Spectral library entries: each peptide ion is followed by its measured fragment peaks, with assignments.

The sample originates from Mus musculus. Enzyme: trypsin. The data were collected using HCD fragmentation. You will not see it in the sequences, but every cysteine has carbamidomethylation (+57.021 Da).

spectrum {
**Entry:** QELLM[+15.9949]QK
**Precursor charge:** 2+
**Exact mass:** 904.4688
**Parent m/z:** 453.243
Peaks
    70.066|18
    72.082|10
    84.045|19 (imm E-H2O)
    84.081|23 (imm K-NH3)
    86.097|100 (imm L/I)
    101.072|15 (a1)
    102.056|5 (imm E)
    104.053|15 (imm M)
    106.049|5
    110.072|7
    120.081|8
    129.066|6
    129.102|46 (y1-H2O)
    130.086|22 (y1-NH3)
    136.076|12
    147.113|47 (y1)
    152.082|7
    175.119|21
    181.097|18
    185.166|13
    195.077|10
    199.181|5
    209.092|22
    212.103|14
    212.139|5
    213.086|14
    213.160|5
    215.140|5
    216.560|8
    216.587|15
    230.114|10 (a2)
    233.165|5
    240.098|9 (b2-H2O)
    240.133|7
    241.082|10 (b2-NH3)
    257.161|8 (y2-H2O)
    258.111|6 (b2)
    258.145|11 (y2-NH3)
    260.197|8
    275.172|10 (y2)
    317.218|7
    324.691|4 (y5++)
    342.132|5
    353.181|7 (b3-H2O)
    354.167|9 (b3-NH3)
    358.209|11 (y3-CH4SO)
    387.171|4
    388.714|5
    403.727|7
    412.239|25
    418.267|11
    422.208|28 (y3)
    423.204|4
    425.261|5
    444.236|25 (precursor-H2O++)
    466.266|7 (b4-H2O)
    471.293|9 (y4-CH4SO)
    513.296|5
    535.289|17 (y4)
    584.373|8 (y5-CH4SO)
    648.371|9 (y5)
    662.344|4
    679.368|8
    693.367|5
}
Certainty: very high